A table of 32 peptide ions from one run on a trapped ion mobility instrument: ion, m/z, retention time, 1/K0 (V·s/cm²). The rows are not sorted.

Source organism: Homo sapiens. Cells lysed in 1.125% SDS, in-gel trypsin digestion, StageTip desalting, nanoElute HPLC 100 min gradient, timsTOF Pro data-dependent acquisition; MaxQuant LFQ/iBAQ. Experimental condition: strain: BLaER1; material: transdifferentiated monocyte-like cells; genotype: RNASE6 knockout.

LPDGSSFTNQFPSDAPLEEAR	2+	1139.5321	71.7	1.211
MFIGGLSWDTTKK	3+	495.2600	63.7	0.809
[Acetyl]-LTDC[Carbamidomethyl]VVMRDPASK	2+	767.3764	40.1	1.037
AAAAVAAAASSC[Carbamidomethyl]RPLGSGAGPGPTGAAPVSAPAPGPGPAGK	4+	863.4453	52.3	1.135
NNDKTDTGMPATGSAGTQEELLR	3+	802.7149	39.3	0.887
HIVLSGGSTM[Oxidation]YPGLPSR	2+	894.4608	45.6	1.097
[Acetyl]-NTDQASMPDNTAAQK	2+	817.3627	16.2	1.004
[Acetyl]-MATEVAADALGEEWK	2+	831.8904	79.7	1.109
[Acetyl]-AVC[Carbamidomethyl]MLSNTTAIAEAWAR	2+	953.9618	85.9	1.152
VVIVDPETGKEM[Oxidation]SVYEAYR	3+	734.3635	53.2	0.997
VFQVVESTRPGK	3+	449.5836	22.8	0.775
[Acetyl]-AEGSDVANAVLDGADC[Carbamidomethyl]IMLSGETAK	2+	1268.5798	87.9	1.348
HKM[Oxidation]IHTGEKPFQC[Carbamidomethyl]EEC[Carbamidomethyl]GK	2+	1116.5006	28.5	1.176
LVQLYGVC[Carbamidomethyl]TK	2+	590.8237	43.7	0.898
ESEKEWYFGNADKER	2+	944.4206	28.1	1.176
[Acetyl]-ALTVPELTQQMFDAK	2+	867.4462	86.6	1.125
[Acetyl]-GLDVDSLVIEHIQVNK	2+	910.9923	79.2	1.175
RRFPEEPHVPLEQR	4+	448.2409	27.5	0.747
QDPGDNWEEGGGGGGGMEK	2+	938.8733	27.9	1.058
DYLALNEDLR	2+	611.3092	57.0	0.904
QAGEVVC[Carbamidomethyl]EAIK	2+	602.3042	26.9	0.894
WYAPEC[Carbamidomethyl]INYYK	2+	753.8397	59.7	0.996
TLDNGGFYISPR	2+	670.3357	51.0	0.964
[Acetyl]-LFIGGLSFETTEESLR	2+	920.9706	92.2	1.120
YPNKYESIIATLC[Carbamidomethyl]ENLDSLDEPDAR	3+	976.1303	88.5	1.026
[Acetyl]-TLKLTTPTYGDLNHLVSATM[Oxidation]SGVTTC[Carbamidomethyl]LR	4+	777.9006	86.6	0.942
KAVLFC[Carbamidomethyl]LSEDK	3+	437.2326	40.4	0.746
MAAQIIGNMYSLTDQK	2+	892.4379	72.5	1.094
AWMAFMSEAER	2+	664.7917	69.4	0.943
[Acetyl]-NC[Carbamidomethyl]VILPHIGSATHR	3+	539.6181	44.5	0.818
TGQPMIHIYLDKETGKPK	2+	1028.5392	34.2	1.213
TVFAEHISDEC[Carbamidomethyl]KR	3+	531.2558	17.5	0.797